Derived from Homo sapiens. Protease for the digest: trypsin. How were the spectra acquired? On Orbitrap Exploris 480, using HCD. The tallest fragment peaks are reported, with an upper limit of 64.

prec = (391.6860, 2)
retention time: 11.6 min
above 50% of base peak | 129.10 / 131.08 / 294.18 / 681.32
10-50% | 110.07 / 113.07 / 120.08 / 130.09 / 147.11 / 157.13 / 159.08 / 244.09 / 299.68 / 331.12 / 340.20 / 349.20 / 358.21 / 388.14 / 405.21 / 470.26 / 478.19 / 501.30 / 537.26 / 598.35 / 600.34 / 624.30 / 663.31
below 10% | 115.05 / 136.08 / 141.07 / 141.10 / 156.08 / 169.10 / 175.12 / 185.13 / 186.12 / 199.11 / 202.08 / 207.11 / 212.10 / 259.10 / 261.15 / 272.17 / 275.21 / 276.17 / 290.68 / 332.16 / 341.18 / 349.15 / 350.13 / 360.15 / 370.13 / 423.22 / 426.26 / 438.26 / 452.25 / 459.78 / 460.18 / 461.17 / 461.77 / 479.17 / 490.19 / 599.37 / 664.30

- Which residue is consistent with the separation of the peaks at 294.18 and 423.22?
  The observed gap, 129.04, agrees with the residue mass of glutamate (E), 129.04.

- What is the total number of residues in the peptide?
  A total of 7 residues.

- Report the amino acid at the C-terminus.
  That is lysine (K).

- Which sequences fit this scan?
    TGSNEFK (prob. 99%)

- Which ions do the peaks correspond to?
  y1 147.11 | y2 294.18 | y3 423.22 | y4 537.26 | y5 624.30 | y6 681.32 | b2 159.08 | b4 360.15 | y1-18 129.10 | y1-17 130.09 | y2-18 276.17 | y3-18 405.21 | y6-18 663.31 | b2-18 141.07 | a2 131.08 | internal SN 202.08 | internal NE 244.09 | internal GSN 259.10 | internal SNE 331.12 | internal GSNE 388.14 | internal SNEF 478.19 | immonium F 120.08